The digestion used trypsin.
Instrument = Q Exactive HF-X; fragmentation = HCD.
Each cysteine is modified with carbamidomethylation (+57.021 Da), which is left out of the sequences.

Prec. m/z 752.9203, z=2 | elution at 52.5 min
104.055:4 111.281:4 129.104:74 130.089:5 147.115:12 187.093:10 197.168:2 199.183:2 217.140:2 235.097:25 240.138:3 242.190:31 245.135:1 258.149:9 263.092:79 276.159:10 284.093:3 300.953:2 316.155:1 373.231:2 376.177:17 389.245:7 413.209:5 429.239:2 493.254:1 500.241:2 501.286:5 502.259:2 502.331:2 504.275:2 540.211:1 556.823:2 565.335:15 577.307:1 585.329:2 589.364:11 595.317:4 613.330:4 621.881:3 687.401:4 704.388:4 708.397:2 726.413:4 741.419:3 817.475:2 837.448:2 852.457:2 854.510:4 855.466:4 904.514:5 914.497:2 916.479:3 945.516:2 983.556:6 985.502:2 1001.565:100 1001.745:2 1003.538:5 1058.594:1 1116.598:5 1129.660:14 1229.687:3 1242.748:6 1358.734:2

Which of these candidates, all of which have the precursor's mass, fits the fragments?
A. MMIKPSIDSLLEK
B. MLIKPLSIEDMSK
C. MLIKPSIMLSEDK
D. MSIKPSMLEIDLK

A
Matched b and y ions per candidate: 21 for A, 3 for B, 3 for C and 2 for D.

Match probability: 99%
Fragment annotation: y1 = 147.115 | y2 = 276.159 | y3 = 389.245 | y4 = 502.331 | y5 = 589.364 | y6 = 704.388 | y7 = 817.475 | y8 = 904.514 | y9 = 1001.565 | y9++ = 501.286 | y10 = 1129.660 | y10++ = 565.335 | y11 = 1242.748 | y11++ = 621.881 | y12++ = 687.401 | b2 = 263.092 | b3 = 376.177 | b4 = 504.275 | b8 = 916.479 | b9++ = 502.259 | b10 = 1116.598 | b11 = 1229.687 | b12 = 1358.734 | y1-H2O = 129.104 | y1-NH3 = 130.089 | y2-H2O = 258.149 | y9-H2O = 983.556 | y10-NH3++ = 556.823 | b9-H2O = 985.502 | b9-H2O++ = 493.254 | a2 = 235.097 | int MI-CO = 217.140 | int IK = 242.190 | int MI = 245.135 | int SID = 316.155 | int MIK = 373.231 | int PSID = 413.209 | int IDSL = 429.239 | int PSIDS = 500.241 | int PSIDSL = 613.330 | M immonium = 104.055